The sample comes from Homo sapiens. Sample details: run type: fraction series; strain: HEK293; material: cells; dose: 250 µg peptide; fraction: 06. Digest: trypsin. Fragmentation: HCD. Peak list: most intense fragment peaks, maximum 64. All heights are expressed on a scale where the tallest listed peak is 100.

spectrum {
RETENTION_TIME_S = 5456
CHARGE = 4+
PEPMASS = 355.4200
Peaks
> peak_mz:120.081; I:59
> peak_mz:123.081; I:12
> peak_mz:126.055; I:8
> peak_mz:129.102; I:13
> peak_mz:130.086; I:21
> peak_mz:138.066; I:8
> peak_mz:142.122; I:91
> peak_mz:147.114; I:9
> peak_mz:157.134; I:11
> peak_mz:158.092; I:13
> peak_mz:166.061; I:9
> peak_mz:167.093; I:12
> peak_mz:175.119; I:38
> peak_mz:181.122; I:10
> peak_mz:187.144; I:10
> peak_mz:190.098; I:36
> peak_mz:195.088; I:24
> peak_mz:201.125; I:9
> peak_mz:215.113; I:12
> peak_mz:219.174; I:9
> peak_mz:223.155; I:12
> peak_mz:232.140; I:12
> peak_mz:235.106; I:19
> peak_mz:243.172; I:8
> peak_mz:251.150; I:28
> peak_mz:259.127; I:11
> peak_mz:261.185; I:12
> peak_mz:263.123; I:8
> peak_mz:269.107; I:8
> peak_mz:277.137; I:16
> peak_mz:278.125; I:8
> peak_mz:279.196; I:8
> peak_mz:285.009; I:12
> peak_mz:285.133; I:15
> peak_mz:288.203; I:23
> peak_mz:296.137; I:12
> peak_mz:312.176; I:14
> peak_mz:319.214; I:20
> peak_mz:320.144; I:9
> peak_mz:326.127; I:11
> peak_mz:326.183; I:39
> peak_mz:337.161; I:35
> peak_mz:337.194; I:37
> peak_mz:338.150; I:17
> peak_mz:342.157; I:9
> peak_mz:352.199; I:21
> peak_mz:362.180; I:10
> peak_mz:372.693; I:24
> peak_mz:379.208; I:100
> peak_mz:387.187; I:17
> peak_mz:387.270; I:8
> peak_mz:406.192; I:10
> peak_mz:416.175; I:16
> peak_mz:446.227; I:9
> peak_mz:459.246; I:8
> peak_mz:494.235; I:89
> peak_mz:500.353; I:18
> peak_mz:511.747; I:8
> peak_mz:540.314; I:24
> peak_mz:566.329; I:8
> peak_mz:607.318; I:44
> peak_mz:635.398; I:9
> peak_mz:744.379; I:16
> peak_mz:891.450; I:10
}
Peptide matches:
  TTGHMFHIDFGR | near certain
Modified residues: none
Formula: C63H91N19O17S
Calculated monoisotopic mass: 1417.6561 Da
Precursor error: -3.7 ppm
Bond coverage: 10 of 11
Organism: Homo sapiens
Measured neutral mass: 1417.651 Da
Order not fixed by the main ion series: none
Peaks accounted for: F immonium = 120.081, y1-NH3 = 158.092, y1 = 175.119, y2-NH3 = 215.113, y2 = 232.140, internal TGH-H2O = 278.125, internal TGH = 296.137, internal GHM = 326.127, b6²⁺ = 338.150, y3-NH3 = 362.180, y6²⁺ = 372.693, y3 = 379.208, y9³⁺ = 387.187, y10³⁺ = 406.192, internal HMF = 416.175, y7²⁺ = 446.227, y4 = 494.235, y8²⁺ = 511.747, y5 = 607.318, y6 = 744.379, y7 = 891.450